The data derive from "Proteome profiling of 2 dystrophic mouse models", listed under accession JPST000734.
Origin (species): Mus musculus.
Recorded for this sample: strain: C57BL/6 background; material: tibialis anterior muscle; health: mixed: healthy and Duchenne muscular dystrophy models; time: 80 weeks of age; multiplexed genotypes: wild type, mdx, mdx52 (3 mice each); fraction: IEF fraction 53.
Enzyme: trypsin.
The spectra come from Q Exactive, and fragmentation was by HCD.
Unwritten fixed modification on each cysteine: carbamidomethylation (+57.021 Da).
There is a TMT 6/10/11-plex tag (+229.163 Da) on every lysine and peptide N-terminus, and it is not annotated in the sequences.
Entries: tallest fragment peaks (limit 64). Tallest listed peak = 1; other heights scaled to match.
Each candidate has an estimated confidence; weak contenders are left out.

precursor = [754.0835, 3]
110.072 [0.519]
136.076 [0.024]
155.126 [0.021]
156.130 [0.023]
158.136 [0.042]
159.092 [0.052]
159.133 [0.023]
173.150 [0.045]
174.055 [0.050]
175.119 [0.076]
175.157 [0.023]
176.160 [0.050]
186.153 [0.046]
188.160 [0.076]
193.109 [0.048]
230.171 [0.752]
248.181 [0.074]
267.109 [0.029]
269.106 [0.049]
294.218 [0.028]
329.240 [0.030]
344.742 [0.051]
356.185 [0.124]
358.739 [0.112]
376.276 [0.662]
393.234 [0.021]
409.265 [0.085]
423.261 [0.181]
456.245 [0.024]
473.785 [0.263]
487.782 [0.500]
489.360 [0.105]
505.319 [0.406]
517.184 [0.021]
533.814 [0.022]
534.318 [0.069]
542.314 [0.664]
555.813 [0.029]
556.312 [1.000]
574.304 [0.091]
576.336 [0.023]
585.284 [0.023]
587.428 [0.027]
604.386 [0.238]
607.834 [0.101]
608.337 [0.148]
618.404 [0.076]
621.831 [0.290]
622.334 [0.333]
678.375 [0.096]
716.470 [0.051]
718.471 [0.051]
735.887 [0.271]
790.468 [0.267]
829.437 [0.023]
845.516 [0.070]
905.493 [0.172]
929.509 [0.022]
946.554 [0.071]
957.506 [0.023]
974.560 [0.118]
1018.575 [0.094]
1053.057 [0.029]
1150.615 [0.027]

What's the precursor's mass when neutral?
Taking the proton mass 1.00728 off the m/z and then multiplying by 3 gives 2259.229 Da.

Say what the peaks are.
- 376.28: y1+
- 505.32: y2+
- 604.39: y3+
- 790.47: y4+
- 905.49: y5+
- 1018.58: y6+
- 587.43: b1+
- 294.22: b1++
- 716.47: b2+
- 358.74: b2++
- 845.52: b3+
- 423.26: b3++
- 974.56: b4+
- 487.78: b4++
- 556.31: b5++
- 621.83: b6++
- 678.38: b7++
- 735.89: b8++
- 267.11: EH internal
- 269.11: HM internal
- 110.07: immonium H
- 159.09: immonium W
- 230.17: whole tag
- 622.33: b6++ isotope

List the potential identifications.
KEEEHMIDWVEK, almost certain

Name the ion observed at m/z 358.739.
The ion b2++ accounts for m/z 358.739: the first 2 residues (KE), charge 2+.